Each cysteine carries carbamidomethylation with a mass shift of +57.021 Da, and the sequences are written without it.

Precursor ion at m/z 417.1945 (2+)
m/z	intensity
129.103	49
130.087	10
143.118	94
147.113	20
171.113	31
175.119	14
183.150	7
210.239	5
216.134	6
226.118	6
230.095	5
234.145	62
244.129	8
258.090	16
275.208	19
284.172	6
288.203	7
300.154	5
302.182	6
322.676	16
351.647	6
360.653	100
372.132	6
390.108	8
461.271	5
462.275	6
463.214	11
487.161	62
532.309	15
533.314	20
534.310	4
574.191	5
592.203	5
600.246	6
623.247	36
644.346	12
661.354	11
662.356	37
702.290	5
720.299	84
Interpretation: IPCNDSK - 99%
Mods: only the fixed ones | Calculated mass: 832.3749 Da | Precursor error: -0.5 ppm | Explained intensity: 60% | Bonds covered: 5 of 6 | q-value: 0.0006 | Protein match: Eukaryotic translation initiation factor 3 subunit I (EIF3I, Q13347) | Protein's organism: Homo sapiens
Assigned peaks:
| m/z | ion |
|---|---|
| 129.10 | y_1-H2O |
| 130.09 | y_1-NH3 |
| 147.11 | y_1 |
| 183.15 | a_2 |
| 216.13 | y_2-H2O |
| 230.10 | PC-CO internal |
| 234.15 | y_2 |
| 258.09 | PC internal |
| 351.65 | y_6-H2O++ |
| 360.65 | y_6++ |
| 372.13 | PCN internal |
| 390.11 | CND internal |
| 463.21 | y_4 |
| 487.16 | PCND internal |
| 574.19 | PCNDS internal |
| 600.25 | b_5 |
| 623.25 | y_5 |
| 702.29 | y_6-H2O |
| 720.30 | y_6 |
Probably mixed in: GLEAADKK, charge 2, m/z 416.23; its peaks: b_2 171.11, y_2 275.21, b_3 300.15, y_4 461.27, y_5 532.31, y_6 661.35

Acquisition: Taxonomy: Homo sapiens. Proteolytic enzyme: trypsin. Instrument = LTQ Orbitrap; fragmentation = HCD.